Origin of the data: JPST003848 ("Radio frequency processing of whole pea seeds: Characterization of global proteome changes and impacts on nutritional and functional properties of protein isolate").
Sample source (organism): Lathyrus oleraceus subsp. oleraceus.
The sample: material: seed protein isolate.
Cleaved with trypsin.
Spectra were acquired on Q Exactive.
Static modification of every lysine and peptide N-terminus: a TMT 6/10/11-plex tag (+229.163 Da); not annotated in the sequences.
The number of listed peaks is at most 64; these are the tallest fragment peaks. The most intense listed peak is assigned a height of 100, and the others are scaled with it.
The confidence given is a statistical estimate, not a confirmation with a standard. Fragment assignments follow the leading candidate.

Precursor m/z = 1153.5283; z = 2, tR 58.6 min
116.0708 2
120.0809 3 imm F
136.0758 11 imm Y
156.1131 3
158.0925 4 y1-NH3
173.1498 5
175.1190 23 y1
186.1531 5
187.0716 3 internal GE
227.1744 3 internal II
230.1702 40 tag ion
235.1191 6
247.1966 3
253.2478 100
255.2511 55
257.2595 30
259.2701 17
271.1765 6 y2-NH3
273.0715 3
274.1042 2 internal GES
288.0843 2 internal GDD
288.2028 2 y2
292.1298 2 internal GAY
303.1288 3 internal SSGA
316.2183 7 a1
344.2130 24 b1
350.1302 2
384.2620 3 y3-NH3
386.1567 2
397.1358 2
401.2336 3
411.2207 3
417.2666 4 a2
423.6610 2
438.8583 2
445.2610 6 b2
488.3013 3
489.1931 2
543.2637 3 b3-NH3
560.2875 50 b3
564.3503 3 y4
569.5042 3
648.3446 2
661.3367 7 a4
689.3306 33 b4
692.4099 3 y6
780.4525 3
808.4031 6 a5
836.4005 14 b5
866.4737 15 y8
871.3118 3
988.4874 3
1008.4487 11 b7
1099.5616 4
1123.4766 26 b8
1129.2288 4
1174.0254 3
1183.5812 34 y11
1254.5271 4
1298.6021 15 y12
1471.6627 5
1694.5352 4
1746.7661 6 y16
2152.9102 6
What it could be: {"NTDEFGDDMGESSGAYIIR": "99%"}
PTMs: only the fixed ones; Formula: C94[13C]4H149N24[15N]O37S; Precursor mass error: +2.1 ppm; Explained intensity: 56%; Bonds covered: 12 of 18; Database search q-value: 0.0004; From protein: Sucrose-phosphate synthase (KIW84_041248, A0A9D4X7K4)